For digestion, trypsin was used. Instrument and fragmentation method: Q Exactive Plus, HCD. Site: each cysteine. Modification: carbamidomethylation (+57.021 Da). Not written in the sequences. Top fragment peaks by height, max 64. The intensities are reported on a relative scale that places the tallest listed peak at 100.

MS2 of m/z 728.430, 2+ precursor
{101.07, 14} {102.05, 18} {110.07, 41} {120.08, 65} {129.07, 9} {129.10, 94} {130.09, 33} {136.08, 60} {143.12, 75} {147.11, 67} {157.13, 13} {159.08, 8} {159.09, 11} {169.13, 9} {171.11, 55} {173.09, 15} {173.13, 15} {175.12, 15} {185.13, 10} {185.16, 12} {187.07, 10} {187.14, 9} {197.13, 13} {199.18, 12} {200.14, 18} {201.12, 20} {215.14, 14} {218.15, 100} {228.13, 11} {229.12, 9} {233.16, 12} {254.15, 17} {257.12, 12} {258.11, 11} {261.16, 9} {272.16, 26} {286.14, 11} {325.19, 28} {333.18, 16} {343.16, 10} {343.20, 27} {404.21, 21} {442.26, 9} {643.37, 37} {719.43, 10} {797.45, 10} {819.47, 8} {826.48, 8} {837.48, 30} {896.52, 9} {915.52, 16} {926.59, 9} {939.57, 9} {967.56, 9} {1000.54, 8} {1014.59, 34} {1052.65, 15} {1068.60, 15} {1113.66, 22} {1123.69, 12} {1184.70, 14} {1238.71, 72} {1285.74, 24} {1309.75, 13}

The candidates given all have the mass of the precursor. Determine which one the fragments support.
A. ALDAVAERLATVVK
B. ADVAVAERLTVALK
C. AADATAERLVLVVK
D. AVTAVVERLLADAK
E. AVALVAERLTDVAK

Answer: D
Per candidate, the matched b and y ions number 3 for A, 4 for B, 3 for C, 20 for D and 7 for E.

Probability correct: 99%
Peak annotations:
- 147.11: y1
- 218.15: y2
- 333.18: y3
- 404.21: y4
- 915.52: y8
- 1014.59: y9
- 1113.66: y10
- 1184.70: y11
- 1285.74: y12
- 643.37: y12++
- 171.11: b2
- 272.16: b3
- 343.20: b4
- 442.26: b5
- 826.48: b8
- 939.57: b9
- 1052.65: b10
- 1123.69: b11
- 1238.71: b12
- 1309.75: b13
- 129.10: y1-H2O
- 130.09: y1-NH3
- 200.14: y2-H2O
- 201.12: y2-NH3
- 254.15: b3-H2O
- 325.19: b4-H2O
- 143.12: a2
- 719.43: precursor-H2O++
- 157.13: internal-LA-CO
- 159.08: internal-AD-CO
- 173.09: internal-TA
- 185.13: internal-LA
- 187.07: internal-AD
- 229.12: internal-VE
- 258.11: internal-ADA
- 102.05: immonium E